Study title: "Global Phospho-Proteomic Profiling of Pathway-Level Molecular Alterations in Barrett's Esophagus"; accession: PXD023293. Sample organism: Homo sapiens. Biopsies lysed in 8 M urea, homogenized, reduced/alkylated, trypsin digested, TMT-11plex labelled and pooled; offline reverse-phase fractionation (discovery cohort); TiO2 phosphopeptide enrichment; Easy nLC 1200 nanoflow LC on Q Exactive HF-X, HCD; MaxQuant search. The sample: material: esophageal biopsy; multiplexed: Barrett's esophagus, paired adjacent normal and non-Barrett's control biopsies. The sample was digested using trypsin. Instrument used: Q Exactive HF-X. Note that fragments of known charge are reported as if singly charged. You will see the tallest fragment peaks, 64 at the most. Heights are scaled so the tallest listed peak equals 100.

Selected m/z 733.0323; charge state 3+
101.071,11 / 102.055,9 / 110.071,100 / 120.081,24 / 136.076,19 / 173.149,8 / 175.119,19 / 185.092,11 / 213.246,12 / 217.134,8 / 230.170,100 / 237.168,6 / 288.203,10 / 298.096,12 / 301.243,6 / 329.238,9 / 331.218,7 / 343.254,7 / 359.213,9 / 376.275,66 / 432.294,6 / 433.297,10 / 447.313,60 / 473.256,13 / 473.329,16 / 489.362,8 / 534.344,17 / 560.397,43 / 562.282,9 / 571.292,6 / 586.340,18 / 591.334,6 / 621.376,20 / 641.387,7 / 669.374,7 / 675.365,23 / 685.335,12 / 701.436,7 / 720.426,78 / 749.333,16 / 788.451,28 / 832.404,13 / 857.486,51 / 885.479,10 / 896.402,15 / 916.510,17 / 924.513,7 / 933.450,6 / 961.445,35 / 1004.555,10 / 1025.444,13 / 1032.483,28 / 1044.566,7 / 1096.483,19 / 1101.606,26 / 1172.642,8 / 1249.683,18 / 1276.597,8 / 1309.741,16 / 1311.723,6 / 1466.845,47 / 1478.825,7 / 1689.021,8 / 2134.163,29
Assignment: (tmt)-EM(ox)ENFEAPFHC(cam)LAK(tmt) (secure, 99%)
Formula: C92[13C]8H151N21[15N]2O28S2 | Error: +0.1 ppm | Matched intensity: 61% | Neutral mass: 2196.075 Da | Residues whose order the peaks leave open: M2-N4
Assigned peaks: 110.07 [imm H], 230.17 [cleaved tag], 720.43 [y4], 376.28 [y1], 447.31 [y2], 857.49 [y5], 560.40 [y3], 961.45 [b6-CH4SO], 1032.48 [b7-CH4SO], 1101.61 [y7], 120.08 [imm F], 1096.48 [b7], 749.33 [b4], 896.40 [b5], 1025.44 [b6], 832.40 [b5-CH4SO], 685.34 [b4-CH4SO], 298.10 [internal HC(cam)], 1004.56 [y6], 102.06 [imm E], 359.21 [b1], 1276.60 [b9-CH4SO], 1172.64 [y8], 331.22 [a1], 571.29 [b3-CH4SO]